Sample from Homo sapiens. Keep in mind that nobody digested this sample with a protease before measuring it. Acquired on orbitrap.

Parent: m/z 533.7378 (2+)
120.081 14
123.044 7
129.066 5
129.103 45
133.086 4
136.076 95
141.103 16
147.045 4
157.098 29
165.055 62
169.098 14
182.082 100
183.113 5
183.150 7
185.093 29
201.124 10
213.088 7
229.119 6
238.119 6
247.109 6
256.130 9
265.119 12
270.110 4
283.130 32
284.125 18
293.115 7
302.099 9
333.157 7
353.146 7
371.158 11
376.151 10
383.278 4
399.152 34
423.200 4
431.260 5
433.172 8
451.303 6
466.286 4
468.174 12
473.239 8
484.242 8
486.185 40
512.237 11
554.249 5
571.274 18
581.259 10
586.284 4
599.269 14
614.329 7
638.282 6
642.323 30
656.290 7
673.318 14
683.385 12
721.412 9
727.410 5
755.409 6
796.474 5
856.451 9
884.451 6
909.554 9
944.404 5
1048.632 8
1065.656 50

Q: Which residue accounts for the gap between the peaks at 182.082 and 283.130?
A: A residue mass of 101.048, that of threonine (T), matches the observed gap of 101.048.

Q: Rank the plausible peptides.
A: SPADDLGQTY
Confidence: near certain

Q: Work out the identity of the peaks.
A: 136.08 imm Y; 141.10 int(PA-CO); 157.10 a2; 169.10 int(PA); 182.08 y1; 185.09 b2; 201.12 int(DL-CO); 229.12 int(DL); 238.12 b3-H2O; 256.13 b3; 265.12 y2-H2O; 283.13 y2; 284.13 int(PAD); 302.10 int(ADD); 353.15 b4-H2O; 371.16 b4; 399.15 int(PADD); 468.17 b5-H2O; 486.19 b5; 512.24 int(PADDL); 571.27 a6; 581.26 b6-H2O; 599.27 b6; 638.28 b7-H2O; 656.29 b7

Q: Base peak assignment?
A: m/z 182.082 is identified as y1, representing the last residue (Y), charge 1+.

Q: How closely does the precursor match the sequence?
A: From the calculated m/z, 533.7380, an error of -0.4 ppm follows.

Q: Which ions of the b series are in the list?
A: b2, b3, b4, b5, b6 and b7.